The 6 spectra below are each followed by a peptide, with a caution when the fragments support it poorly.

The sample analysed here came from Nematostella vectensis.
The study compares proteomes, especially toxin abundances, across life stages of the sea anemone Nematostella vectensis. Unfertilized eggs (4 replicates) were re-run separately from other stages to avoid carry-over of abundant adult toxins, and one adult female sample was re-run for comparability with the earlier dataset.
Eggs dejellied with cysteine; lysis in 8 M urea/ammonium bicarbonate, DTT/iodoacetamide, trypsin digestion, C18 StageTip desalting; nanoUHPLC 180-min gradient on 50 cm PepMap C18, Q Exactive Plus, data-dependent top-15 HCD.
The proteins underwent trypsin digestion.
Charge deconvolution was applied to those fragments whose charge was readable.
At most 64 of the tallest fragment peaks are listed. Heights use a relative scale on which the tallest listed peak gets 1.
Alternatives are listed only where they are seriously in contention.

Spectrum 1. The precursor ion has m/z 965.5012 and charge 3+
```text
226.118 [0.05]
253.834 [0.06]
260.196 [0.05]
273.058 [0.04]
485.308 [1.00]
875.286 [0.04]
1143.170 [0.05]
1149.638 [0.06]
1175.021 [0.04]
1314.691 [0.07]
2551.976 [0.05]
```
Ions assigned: 260.196 y2 | 485.308 y4 | 1149.638 y9 | 226.118 internal PQ
Sequences that fit:
1. KTLQATDVISALEDMEFEQFIPQLK [possible, 60%]

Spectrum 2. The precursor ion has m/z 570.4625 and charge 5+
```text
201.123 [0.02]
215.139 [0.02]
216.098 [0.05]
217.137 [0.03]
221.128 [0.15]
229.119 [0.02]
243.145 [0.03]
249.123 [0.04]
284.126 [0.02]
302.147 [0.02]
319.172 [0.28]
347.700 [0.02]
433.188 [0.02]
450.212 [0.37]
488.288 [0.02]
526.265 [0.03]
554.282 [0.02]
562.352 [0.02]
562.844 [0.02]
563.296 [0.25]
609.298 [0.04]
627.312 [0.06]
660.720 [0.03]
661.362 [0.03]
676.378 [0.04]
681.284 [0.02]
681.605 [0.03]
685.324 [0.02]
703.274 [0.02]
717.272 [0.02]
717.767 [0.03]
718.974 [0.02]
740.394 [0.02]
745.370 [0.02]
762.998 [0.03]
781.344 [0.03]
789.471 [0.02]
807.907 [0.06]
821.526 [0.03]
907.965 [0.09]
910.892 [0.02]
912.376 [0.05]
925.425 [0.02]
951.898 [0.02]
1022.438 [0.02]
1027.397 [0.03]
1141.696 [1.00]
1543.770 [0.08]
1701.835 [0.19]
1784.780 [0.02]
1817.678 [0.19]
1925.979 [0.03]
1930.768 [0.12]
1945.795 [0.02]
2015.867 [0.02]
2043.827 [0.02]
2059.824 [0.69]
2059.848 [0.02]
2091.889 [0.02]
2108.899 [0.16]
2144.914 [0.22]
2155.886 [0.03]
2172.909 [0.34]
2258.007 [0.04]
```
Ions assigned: 319.172 y3 | 450.212 y4 | 563.296 y5 | 676.378 y6 | 789.471 y7 | 2108.899 y17 | 243.145 b3 | 526.265 b6 | 627.312 b7 | 740.394 b8 | 1784.780 b16 | 2059.824 b18 | 2172.909 b19 | 302.147 y3-NH3 | 433.188 y4-NH3 | 2091.889 y17-NH3 | 609.298 b7-H2O | 2155.886 b19-NH3 | 2144.914 a19 | 201.123 internal DL-CO | 215.139 internal TI | 229.119 internal DL | 284.126 internal PGE
Sequences that fit:
1. GGKPGETIC(+57.02)QC(+57.02)SKDEHC(+57.02)DLILMGSR [probable, 90%]
Mods: carbamidomethylation on C9, carbamidomethylation on C11 and carbamidomethylation on C17 | Mass error: -0.4 ppm | Share of listed intensity explained: 50% | Bond coverage: 10 of 24

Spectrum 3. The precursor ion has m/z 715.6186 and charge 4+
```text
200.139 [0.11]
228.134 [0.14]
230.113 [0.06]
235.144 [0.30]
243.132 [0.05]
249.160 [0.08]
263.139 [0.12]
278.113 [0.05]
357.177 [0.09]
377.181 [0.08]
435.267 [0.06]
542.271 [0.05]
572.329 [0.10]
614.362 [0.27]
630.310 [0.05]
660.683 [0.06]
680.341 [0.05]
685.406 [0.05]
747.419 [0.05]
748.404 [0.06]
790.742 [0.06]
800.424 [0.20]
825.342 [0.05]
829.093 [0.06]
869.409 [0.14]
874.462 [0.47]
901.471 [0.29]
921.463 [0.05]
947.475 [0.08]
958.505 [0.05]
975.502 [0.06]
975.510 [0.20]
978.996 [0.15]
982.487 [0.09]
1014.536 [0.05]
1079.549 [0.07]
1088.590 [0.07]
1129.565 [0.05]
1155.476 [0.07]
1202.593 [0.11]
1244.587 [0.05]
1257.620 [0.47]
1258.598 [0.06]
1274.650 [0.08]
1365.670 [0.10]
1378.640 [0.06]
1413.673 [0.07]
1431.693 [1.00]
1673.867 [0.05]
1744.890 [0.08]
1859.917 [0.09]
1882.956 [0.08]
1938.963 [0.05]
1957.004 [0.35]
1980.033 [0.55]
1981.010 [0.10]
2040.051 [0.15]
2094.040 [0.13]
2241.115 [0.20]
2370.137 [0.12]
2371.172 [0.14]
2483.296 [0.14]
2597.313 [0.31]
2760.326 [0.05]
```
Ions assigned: 614.362 y5 | 800.424 y7 | 901.471 y8 | 1129.565 y10 | 1244.587 y11 | 1882.956 y17 | 1980.033 y18 | 660.683 y18(3+) | 2241.115 y20 | 790.742 y21(3+) | 2483.296 y22 | 2597.313 y23 | 263.139 b2 | 377.181 b3 | 235.144 a2 | 357.177 internal NLE
Sequences that fit:
1. VYNLEFNPPKVEGKDDITGEPLTQR [probable, 90%]
Mods: none | Mass error: +0.1 ppm | Share of listed intensity explained: 33% | Bond coverage: 11 of 24

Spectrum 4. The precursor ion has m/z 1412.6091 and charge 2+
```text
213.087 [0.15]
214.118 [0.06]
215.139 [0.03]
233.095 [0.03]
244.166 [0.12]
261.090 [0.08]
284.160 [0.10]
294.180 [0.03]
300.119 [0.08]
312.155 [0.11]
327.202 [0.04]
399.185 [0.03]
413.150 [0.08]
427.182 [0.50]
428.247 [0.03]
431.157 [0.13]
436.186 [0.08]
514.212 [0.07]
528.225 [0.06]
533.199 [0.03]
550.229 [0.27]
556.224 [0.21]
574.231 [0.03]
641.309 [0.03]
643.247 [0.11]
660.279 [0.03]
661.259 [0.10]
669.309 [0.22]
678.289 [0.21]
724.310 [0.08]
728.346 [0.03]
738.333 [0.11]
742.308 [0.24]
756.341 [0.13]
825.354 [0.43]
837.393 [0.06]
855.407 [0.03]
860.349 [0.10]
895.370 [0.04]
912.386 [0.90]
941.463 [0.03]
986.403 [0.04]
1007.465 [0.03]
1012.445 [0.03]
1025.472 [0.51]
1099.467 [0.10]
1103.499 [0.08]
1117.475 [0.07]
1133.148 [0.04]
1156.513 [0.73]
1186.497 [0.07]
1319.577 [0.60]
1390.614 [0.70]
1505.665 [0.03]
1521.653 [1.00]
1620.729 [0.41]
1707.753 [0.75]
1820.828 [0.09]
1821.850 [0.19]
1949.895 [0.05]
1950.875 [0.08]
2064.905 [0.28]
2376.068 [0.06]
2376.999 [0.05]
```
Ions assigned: 436.186 y3 | 550.229 y4 | 678.289 y5 | 825.354 y6 | 912.386 y7 | 1025.472 y8 | 1156.513 y9 | 1319.577 y10 | 1390.614 y11 | 1521.653 y12 | 1620.729 y13 | 1707.753 y14 | 1820.828 y15 | 1949.895 y16 | 2064.905 y17 | 2376.068 y20 | 261.090 b2 | 661.259 b6 | 1117.475 b10 | 1505.665 b14 | 533.199 y4-NH3 | 660.279 y5-H2O | 895.370 y7-NH3 | 1007.465 y8-H2O | 431.157 b4-H2O | 643.247 b6-H2O | 742.308 b7-H2O | 1099.467 b10-H2O | 1186.497 b11-H2O | 233.095 a2 | 213.087 internal PD | 300.119 internal SPD | 312.155 internal PDV | 399.185 internal SPDV | 427.182 internal PDVD | 556.224 internal PDVDE | 669.309 internal PDVDEL
Sequences that fit:
1. EMTSPDVDELSVMAYMLSFQNC(+57.02)EK [confident, 99%]
Mods: carbamidomethylation on C22 | Mass error: -2.7 ppm | Share of listed intensity explained: 84% | Bond coverage: 18 of 23

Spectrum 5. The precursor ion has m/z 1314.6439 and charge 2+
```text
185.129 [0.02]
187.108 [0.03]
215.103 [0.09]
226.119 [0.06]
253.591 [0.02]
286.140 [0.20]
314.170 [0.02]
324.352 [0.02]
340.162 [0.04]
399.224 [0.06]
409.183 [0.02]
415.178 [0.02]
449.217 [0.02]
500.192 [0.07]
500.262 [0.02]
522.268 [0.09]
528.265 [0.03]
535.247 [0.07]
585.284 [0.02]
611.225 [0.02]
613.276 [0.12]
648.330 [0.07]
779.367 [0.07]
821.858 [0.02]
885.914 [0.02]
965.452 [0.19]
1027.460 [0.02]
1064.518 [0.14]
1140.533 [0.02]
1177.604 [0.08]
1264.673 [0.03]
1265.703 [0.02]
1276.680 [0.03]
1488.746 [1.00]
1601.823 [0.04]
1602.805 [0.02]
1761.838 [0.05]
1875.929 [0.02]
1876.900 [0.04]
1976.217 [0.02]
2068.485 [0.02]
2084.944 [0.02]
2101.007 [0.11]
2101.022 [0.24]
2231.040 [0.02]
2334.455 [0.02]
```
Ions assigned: 535.247 y5 | 648.330 y6 | 779.367 y7 | 965.452 y8 | 1064.518 y9 | 1177.604 y10 | 1276.680 y11 | 1488.746 y13 | 1601.823 y14 | 2101.022 y18 | 215.103 b2 | 286.140 b3 | 399.224 b4 | 528.265 b5 | 1027.460 b9 | 1140.533 b10 | 187.108 a2 | 185.129 internal AI | 226.119 internal PQ | 314.170 internal AIE | 340.162 internal PQN | 500.192 internal PQNC(+57.02) | 613.276 internal PQNC(+57.02)I
Sequences that fit:
1. DVAIEPQNC(+57.02)IPDVIVWMISGSER [confident, 99%]
Mods: carbamidomethylation on C9 | Mass error: +0.3 ppm | Share of listed intensity explained: 80% | Bond coverage: 13 of 22

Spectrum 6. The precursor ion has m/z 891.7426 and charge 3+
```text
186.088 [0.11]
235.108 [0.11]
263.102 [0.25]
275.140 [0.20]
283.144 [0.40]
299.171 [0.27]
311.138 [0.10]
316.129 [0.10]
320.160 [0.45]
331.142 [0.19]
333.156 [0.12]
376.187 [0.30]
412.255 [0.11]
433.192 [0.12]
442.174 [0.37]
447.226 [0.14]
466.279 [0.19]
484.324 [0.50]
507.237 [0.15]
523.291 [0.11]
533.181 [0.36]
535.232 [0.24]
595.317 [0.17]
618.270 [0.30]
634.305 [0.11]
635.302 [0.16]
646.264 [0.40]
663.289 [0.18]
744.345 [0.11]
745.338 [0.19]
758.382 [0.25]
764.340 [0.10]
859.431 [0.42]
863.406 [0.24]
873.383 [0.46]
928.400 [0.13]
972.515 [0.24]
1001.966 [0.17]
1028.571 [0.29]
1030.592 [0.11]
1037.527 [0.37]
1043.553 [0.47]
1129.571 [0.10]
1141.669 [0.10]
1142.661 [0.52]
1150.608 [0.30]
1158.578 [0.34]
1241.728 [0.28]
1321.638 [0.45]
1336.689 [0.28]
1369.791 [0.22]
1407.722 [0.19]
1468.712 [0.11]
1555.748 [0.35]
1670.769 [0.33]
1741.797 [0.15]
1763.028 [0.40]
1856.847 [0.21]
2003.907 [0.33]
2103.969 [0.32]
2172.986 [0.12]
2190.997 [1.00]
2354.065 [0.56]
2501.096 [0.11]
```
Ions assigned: 466.279 y3 | 595.317 y4 | 758.382 y5 | 859.431 y6 | 972.515 y7 | 1043.553 y8 | 1158.578 y9 | 1321.638 y10 | 1468.712 y11 | 1555.748 y12 | 1670.769 y13 | 1741.797 y14 | 1001.966 y16(2+) | 2103.969 y17 | 2190.997 y18 | 2354.065 y19 | 320.160 b3 | 2172.986 y18-H2O | 333.156 internal FNA
Sequences that fit:
1. TAFYSTFNADSFYDALTYEYRK [confident, 99%]
Mods: none | Mass error: -0.4 ppm | Share of listed intensity explained: 38% | Bond coverage: 16 of 21